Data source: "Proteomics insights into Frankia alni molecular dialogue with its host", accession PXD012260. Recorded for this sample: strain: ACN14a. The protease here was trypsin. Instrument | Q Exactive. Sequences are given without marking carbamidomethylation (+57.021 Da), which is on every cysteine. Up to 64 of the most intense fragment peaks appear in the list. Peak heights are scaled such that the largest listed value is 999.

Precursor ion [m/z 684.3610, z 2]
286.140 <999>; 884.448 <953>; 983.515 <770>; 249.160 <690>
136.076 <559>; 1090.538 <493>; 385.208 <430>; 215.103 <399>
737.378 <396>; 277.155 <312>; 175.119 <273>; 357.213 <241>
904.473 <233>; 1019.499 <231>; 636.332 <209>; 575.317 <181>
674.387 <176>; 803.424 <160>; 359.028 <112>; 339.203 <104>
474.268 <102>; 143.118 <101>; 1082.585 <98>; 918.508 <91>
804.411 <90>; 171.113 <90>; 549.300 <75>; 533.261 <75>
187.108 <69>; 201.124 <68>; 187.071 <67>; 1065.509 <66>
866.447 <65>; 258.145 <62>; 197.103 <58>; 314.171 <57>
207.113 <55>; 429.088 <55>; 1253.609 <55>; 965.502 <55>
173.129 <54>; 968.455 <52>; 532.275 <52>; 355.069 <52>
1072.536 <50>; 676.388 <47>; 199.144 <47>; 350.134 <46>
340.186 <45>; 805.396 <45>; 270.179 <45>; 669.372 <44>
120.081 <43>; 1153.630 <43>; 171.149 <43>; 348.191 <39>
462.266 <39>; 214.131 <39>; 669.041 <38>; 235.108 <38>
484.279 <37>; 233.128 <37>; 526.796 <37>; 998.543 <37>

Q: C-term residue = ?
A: Arginine, R.

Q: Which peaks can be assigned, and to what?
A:
175.119	y1 +R
462.266	y4 +STV
549.300	y5 +S
636.332	y6 +S
737.378	y7 +T
884.448	y8 +F
983.515	y9 +V
1082.585	y10 +V
1153.630	y11 +A
215.103	b2 +VD
286.140	b3 +A
385.208	b4 +V
484.279	b5 +V
532.275	y5-NH3
965.502	y9-H2O
187.108	a2
258.145	a3
357.213	a4
143.118	int AV-CO
171.113	int AV
171.149	int VV-CO
173.129	int TV-CO
187.071	int DA
199.144	int VV
201.124	int TV
270.179	int AVV
120.081	immonium F

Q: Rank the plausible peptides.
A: VDAVVFTSSSTVR
Estimated confidence: high, 99%
Close rivals: none close
Probably mixed in: LYADTEVTGLER, charge 2, m/z 683.85; its peaks: b2 277.155, b3 348.191, y4 474.268, y5 575.317, y6 674.387, y7 803.424, y8 904.473, y9 1019.499, y10 1090.538, y11 1253.609